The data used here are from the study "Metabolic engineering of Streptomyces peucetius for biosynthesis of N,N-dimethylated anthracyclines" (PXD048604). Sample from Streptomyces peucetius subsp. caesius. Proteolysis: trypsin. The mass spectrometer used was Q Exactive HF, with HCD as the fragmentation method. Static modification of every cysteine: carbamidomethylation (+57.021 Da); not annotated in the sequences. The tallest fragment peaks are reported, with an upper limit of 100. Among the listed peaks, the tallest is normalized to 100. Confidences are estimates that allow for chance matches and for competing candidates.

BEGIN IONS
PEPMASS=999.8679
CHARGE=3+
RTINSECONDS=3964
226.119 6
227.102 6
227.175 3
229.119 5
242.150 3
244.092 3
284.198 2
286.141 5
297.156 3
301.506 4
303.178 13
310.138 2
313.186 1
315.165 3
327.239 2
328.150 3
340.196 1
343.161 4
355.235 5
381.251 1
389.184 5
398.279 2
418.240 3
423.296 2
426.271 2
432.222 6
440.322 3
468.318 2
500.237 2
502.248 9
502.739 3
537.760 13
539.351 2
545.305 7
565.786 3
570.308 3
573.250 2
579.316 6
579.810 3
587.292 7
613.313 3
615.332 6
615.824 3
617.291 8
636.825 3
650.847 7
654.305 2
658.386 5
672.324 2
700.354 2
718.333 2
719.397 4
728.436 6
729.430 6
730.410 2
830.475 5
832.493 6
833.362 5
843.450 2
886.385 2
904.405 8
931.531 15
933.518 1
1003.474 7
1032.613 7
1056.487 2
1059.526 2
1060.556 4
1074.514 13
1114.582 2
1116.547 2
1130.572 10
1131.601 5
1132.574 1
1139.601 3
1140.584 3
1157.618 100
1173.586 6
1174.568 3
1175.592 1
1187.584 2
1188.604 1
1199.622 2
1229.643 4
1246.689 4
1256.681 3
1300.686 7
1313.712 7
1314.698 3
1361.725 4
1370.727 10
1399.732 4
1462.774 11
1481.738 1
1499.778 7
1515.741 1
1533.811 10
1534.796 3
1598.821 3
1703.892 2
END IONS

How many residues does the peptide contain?
28 amino acid residues.

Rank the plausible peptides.
* LLPQYLDTDAVAVVEGGVPETTALLEQR (98%)

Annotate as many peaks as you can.
303.178: y2 | 432.222: y3 | 545.305: y4 | 658.386: y5 | 729.430: y6 | 830.475: y7 | 931.531: y8 | 1060.556: y9 | 1157.618: y10 | 579.316: y10^2+ | 1256.681: y11 | 1313.712: y12 | 1370.727: y13 | 1499.778: y14 | 1598.821: y15 | 227.175: b2 | 728.436: b6 | 843.450: b7 | 1059.526: b9 | 1130.572: b10 | 1229.643: b11 | 1300.686: b12 | 1399.732: b13 | 1139.601: y10-H2O | 1140.584: y10-NH3 | 570.308: y10-H2O^2+ | 1481.738: y14-H2O | 226.119: int PQ | 227.102: int PE | 229.119: int LD | 242.150: int AVA | 244.092: int EGG | 286.141: int DAV | 310.138: int PET-H2O | 328.150: int PET | 343.161: int VEGG | 389.184: int PQY | 500.237: int PETTA | 617.291: int PQYLD

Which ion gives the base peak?
For m/z 1157.618, the assignment is y10: the last 10 residues (PETTALLEQR), charge 1+.

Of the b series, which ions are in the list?
b2, b6, b7, b9, b10, b11, b12 and b13.

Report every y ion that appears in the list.
y2, y3, y4, y5, y6, y7, y8, y9, y10, y11, y12, y13, y14 and y15.

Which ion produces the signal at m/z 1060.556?
m/z 1060.556 = y9; the last 9 residues (ETTALLEQR), charge 1+.